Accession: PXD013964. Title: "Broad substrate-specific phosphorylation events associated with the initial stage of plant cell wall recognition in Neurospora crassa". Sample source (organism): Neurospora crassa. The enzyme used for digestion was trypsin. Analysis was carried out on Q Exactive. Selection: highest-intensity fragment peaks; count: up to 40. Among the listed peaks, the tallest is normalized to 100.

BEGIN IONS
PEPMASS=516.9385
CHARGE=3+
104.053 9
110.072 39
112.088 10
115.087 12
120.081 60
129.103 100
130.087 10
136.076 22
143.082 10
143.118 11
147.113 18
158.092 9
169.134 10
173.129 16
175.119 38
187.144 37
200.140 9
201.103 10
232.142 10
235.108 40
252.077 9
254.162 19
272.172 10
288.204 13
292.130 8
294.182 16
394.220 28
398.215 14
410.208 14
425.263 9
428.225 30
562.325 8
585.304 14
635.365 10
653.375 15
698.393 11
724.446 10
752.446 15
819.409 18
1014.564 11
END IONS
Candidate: DFSGKPVTTAEQLR (low)
Interpreted peaks:
ion	m/z
immonium F	120.08
a_2	235.11
y_1	175.12
y_2	288.20
y_9	1014.56
immonium R-NH3	112.09
y_1-NH3	158.09
internal FSG	292.13